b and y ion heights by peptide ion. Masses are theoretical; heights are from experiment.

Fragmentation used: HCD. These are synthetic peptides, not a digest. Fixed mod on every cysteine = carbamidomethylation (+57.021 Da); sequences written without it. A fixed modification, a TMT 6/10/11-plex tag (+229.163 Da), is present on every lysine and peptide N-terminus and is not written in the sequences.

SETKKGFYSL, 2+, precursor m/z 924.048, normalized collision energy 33
<pre>
* 814.984 100.00 "b_8^2+"
* 858.500 77.98 "b_9^2+"
* 733.453 73.00 "b_7^2+"
* 631.408 43.99 "b_5^2+"
* 659.919 27.00 "b_6^2+"
* 446.245 20.00 "b_2"
* 701.429 17.00 "y_8^2+"
* 904.550 16.00 "b_4"
* 943.545 15.00 "y_6"
* 765.950 13.00 "y_9^2+"
* 317.202 11.00 "b_1"
* 547.292 8.00 "b_3"
* 1300.803 8.00 "y_7"
* 1530.893 7.00 "y_9"
</pre>

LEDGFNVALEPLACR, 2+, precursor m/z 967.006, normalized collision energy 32
<pre>
* 587.324 100.00 "b_3"
* 616.324 83.98 "y_5"
* 1346.688 72.02 "y_12"
* 1317.689 52.00 "b_10"
* 343.254 41.99 "b_1"
* 929.487 27.00 "y_8"
* 905.457 26.00 "b_6"
* 1004.525 26.00 "b_7"
* 472.297 25.00 "b_2"
* 1075.562 24.00 "b_8"
* 1188.646 21.00 "b_9"
* 1461.715 20.00 "y_13"
* 1590.758 18.99 "y_14"
* 175.119 18.01 "y_1"
* 791.414 18.01 "b_5"
* 1142.599 15.00 "y_10"
* 1028.556 11.00 "y_9"
* 1289.667 9.00 "y_11"
* 406.187 7.00 "y_3"
* 335.150 6.00 "y_2"
* 1758.893 4.00 "b_14"
* 1527.826 3.00 "b_12"
* 1598.863 2.00 "b_13"
* 519.271 1.00 "y_4"
* 1414.742 1.00 "b_11"
</pre>

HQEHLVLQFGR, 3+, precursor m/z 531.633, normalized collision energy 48
<pre>
* 624.330 100.00 "b_3"
* 495.288 71.00 "b_2"
* 367.229 68.02 "b_1"
* 381.198 56.98 "b_4^2+"
* 620.352 34.01 "y_5"
* 175.119 30.00 "y_1"
* 719.420 28.00 "y_6"
* 248.147 20.00 "b_2^2+"
* 761.389 15.00 "b_4"
* 832.504 15.00 "y_7"
* 312.669 14.00 "b_3^2+"
* 507.267 14.00 "y_4"
* 379.209 11.00 "y_3"
* 232.140 10.00 "y_2"
* 437.740 6.00 "b_5^2+"
* 184.118 5.00 "b_1^2+"
* 969.563 2.00 "y_8"
</pre>

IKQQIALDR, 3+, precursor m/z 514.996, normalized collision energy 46
<pre>
* 175.119 100.00 "y_1"
* 478.818 33.01 "b_4^2+"
* 414.789 22.00 "b_3^2+"
* 343.254 17.00 "b_1"
* 350.760 13.00 "b_2^2+"
* 474.267 11.00 "y_4"
* 290.146 7.00 "y_2"
* 587.351 7.00 "y_5"
* 535.360 6.00 "b_5^2+"
* 843.468 6.00 "y_7"
* 403.230 5.00 "y_3"
* 570.879 4.00 "b_6^2+"
* 715.410 4.00 "y_6"
</pre>

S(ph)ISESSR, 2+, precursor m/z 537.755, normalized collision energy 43
<pre>
* 175.119 100.00 "y_1"
* 349.183 54.00 "y_3"
* 565.258 24.00 "y_5"
* 678.342 18.99 "y_6"
* 262.151 13.00 "y_2"
* 397.169 13.00 "b_1"
</pre>

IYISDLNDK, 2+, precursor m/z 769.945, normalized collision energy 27
<pre>
* 376.276 100.00 "y_1"
* 343.254 64.99 "b_1"
* 718.430 52.00 "y_4"
* 1196.636 52.00 "y_8"
* 821.461 50.98 "b_5"
* 1163.615 47.00 "b_8"
* 920.489 38.99 "y_6"
* 506.318 34.01 "b_2"
* 619.402 32.01 "b_3"
* 1033.573 18.01 "y_7"
* 605.346 12.00 "y_3"
* 833.457 10.00 "y_5"
* 934.545 10.00 "b_6"
* 706.434 9.00 "b_4"
* 491.303 6.00 "y_2"
* 1048.588 5.00 "b_7"
</pre>

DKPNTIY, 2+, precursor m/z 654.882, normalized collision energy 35
<pre>
* 507.803 100.00 "b_5^2+"
* 564.345 56.98 "b_6^2+"
* 345.197 36.01 "b_1"
* 457.279 26.00 "b_4^2+"
* 964.567 13.00 "y_6"
* 702.455 7.00 "b_2"
* 182.081 3.00 "y_1"
* 913.551 3.00 "b_4"
* 607.309 2.00 "y_5"
* 1014.598 2.00 "b_5"
* 295.165 1.00 "y_2"
</pre>

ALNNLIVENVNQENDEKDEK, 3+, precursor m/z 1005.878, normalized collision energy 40
<pre>
* 642.377 100.00 "b_4"
* 755.461 91.99 "b_5"
* 868.545 60.01 "b_6"
* 301.207 52.98 "b_1"
* 505.318 43.99 "y_2"
* 528.334 35.01 "b_3"
* 414.291 27.00 "b_2"
* 967.614 22.00 "b_7"
* 376.276 21.00 "y_1"
* 553.827 20.00 "y_5^2+"
* 1096.656 14.00 "b_8"
* 620.345 13.00 "y_3"
* 1106.646 11.00 "y_5"
* 1210.699 10.00 "b_9"
* 977.603 8.00 "y_4"
* 489.305 7.00 "y_4^2+"
* 668.361 6.00 "y_7^2+"
* 1335.716 6.00 "y_7"
* 853.934 5.00 "y_10^2+"
* 1221.673 5.00 "y_6"
* 1464.758 4.00 "y_8"
* 611.340 3.00 "y_6^2+"
* 732.883 3.00 "y_8^2+"
* 796.912 3.00 "y_9^2+"
* 1309.768 3.00 "b_10"
* 1706.860 3.00 "y_10"
* 903.468 2.00 "y_11^2+"
* 1025.010 2.00 "y_13^2+"
* 1074.545 2.00 "y_14^2+"
</pre>

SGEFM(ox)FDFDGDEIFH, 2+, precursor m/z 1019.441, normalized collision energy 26
<pre>
* 156.077 100.00 "y_1"
* 303.145 79.98 "y_2"
* 1059.465 33.01 "b_7"
* 717.320 30.00 "y_6"
* 1321.561 28.00 "b_9"
* 979.416 18.99 "y_8"
* 1622.652 17.00 "b_12"
* 503.266 14.00 "b_3"
* 545.272 14.00 "y_4"
* 797.370 14.00 "b_5"
* 1735.736 13.00 "b_13"
* 416.229 12.00 "y_3"
* 944.439 12.00 "b_6"
* 1493.609 10.00 "b_11"
* 1882.804 10.00 "b_14"
* 650.335 9.00 "b_4"
* 1206.534 7.00 "b_8"
* 832.347 6.00 "y_7"
* 317.202 5.00 "b_1"
</pre>

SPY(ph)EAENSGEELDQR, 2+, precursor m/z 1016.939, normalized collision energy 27
<pre>
* 303.178 100.00 "y_2"
* 317.202 79.98 "b_1"
* 1716.675 25.00 "y_14"
* 1730.700 24.00 "b_13"
* 858.841 12.00 "y_14^2+"
* 986.407 10.00 "b_6"
* 660.331 8.00 "y_5"
* 1047.470 8.00 "y_9"
* 531.289 7.00 "y_4"
* 786.327 6.00 "b_4"
* 175.119 5.00 "y_1"
* 418.204 5.00 "y_3"
* 1100.450 5.00 "b_7"
* 1247.550 5.00 "y_11"
* 1373.546 5.00 "b_10"
* 846.395 4.00 "y_7"
* 857.364 4.00 "b_5"
* 933.427 4.00 "y_8"
* 1502.589 4.00 "b_11"
* 1615.673 3.00 "b_12"
* 657.285 2.00 "b_3"
* 1176.513 2.00 "y_10"
* 1187.482 2.00 "b_8"
* 1376.592 2.00 "y_12"
</pre>

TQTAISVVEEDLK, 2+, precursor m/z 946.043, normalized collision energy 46
<pre>
* 560.324 100.00 "b_3"
* 631.361 100.00 "b_4"
* 459.276 79.98 "b_2"
* 331.218 75.00 "b_1"
* 489.360 60.01 "y_2"
* 376.276 58.98 "y_1"
* 744.445 38.99 "b_5"
* 831.477 34.01 "b_6"
* 604.387 18.01 "y_3"
* 733.429 8.00 "y_4"
* 862.472 4.00 "y_5"
* 930.546 4.00 "b_7"
* 961.540 3.00 "y_6"
* 1029.614 2.00 "b_8"
* 1147.641 2.00 "y_8"
</pre>

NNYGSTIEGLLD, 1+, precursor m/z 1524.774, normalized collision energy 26
<pre>
* 1278.653 100.00 "b_10"
* 1391.737 93.99 "b_11"
* 1108.547 85.01 "b_8"
* 979.505 46.00 "b_7"
* 1165.569 34.01 "b_9"
* 866.421 26.00 "b_6"
* 621.319 22.00 "b_3"
* 765.373 17.00 "b_5"
* 678.341 13.00 "b_4"
* 458.256 7.00 "b_2"
</pre>

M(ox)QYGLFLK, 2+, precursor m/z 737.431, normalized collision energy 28
<pre>
* 376.276 100.00 "y_1"
* 636.428 64.01 "y_3"
* 489.360 58.01 "y_2"
* 806.534 58.01 "y_5"
* 969.597 48.00 "y_6"
* 1097.656 31.01 "y_7"
* 377.206 27.00 "b_1"
* 749.512 16.00 "y_4"
* 505.264 14.00 "b_2"
* 838.433 11.00 "b_5"
* 985.501 8.00 "b_6"
* 668.328 6.00 "b_3"
* 725.349 6.00 "b_4"
</pre>

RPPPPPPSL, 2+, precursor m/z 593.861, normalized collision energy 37
<pre>
* 387.745 100.00 "b_5^2+"
* 436.271 45.00 "b_6^2+"
* 339.218 33.01 "b_4^2+"
* 413.239 18.01 "y_4"
* 386.271 12.00 "b_1"
* 510.292 10.00 "y_5"
* 528.314 7.00 "b_8^2+"
* 607.345 7.00 "y_6"
* 484.798 6.00 "b_7^2+"
* 774.482 5.00 "b_5"
* 316.187 4.00 "y_3"
* 677.430 3.00 "b_4"
* 801.451 3.00 "y_8"
* 704.398 1.00 "y_7"
</pre>